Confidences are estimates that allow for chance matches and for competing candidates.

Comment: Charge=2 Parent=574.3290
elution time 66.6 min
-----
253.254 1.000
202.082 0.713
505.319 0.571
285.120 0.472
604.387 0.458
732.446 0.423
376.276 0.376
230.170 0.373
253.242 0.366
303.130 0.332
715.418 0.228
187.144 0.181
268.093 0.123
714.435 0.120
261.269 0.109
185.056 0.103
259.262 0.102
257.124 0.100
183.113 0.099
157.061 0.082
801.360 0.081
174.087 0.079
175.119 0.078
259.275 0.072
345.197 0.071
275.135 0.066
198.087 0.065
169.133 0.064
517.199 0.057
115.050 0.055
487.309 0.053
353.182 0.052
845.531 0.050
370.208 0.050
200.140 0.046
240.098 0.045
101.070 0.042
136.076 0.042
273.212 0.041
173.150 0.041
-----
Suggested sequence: SNTIQVEK[TMT6plex], secure, 99%
Elemental formula: C46[13C]4H87N12[15N]O17; Monoisotopic mass: 1146.6447 Da; Error: -1.1 ppm; Bonds covered: 6 of 7; Source protein: Large ribosomal subunit protein uL6 (MGAL_10B005528, A0A8B6D5A0); Location: 83-90; Precursor neutral mass: 1146.643 Da
Explained peaks: 101.070 imm Q | 174.087 a2 | 185.056 b2-NH3 | 202.082 b2 | 230.170 cleaved tag | 275.135 a3 | 285.120 b3-H2O | 303.130 b3 | 376.276 y1 | 487.309 y2-H2O | 505.319 y2 | 604.387 y3 | 714.435 y4-H2O | 715.418 y4-NH3 | 732.446 y4 | 845.531 y5

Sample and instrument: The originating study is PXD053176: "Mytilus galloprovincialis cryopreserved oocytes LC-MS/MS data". The sample comes from Mytilus galloprovincialis. Sample conditions: material: oocytes; multiplexed conditions: seawater control, DMSO 1.5 M, ethylene glycol 1.5 M, each cryoprotectant with flash freezing or monitored slow freezing; fraction: 1. Protease: trypsin. Instrument of acquisition: LTQ Orbitrap Elite.